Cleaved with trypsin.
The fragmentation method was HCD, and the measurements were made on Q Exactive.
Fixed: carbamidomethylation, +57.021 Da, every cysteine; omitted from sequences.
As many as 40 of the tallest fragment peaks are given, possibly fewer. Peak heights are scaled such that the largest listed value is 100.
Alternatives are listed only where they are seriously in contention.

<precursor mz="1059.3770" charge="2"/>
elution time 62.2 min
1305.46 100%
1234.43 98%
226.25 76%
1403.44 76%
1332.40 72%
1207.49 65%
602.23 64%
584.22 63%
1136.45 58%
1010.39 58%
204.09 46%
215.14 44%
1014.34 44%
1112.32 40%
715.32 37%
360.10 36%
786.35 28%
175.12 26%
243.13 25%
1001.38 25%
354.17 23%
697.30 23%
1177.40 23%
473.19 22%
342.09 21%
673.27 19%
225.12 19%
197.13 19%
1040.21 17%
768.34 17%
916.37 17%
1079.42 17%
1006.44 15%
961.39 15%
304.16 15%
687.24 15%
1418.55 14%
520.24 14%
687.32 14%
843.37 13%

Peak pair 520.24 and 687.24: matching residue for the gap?
Observed 167.00, residue mass 167.00, matched to serine (S) with phosphorylation.

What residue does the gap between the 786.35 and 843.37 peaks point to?
The two peaks differ by 57.02; this matches glycine (G), residue mass 57.02.

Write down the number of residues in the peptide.
17 residues in total.

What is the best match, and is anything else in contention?
1. EIEDDIAGYS[Phospho]EES[Phospho]SEER (confidence 0.95)

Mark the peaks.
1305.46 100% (y11-H3PO4)
1234.43 98% (y10-H3PO4)
226.25 76% (?)
1403.44 76% (y11)
1332.40 72% (y10)
1207.49 65% (?)
602.23 64% (b5)
584.22 63% (b5-H2O)
1136.45 58% (?)
1010.39 58% (parent-H3PO4²⁺)
204.09 46% (?)
215.14 44% (a2)
1014.34 44% (y8-H3PO4)
1112.32 40% (y8)
715.32 37% (b6)
360.10 36% (internal-EDD)
786.35 28% (b7)
175.12 26% (y1)
243.13 25% (b2)
1001.38 25% (?)
354.17 23% (b3-H2O)
697.30 23% (b6-H2O)
1177.40 23% (y9-H3PO4)
473.19 22% (internal-IEDD)
342.09 21% (internal-EDD-H2O)
673.27 19% (?)
225.12 19% (b2-H2O)
197.13 19% (?)
1040.21 17% (?)
768.34 17% (b7-H2O)
916.37 17% (?)
1079.42 17% (?)
1006.44 15% (b9)
961.39 15% (?)
304.16 15% (y2)
687.24 15% (y5)
1418.55 14% (y12-H3PO4)
520.24 14% (y4)
687.32 14% (a6)
843.37 13% (b8)

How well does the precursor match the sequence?
Theoretical m/z 1059.3772; mass error -0.2 ppm.

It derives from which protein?
ATP-dependent helicase BRM (BRM, Q6EVK6), residues 1621 to 1637; number of other genes with the same peptide: 3.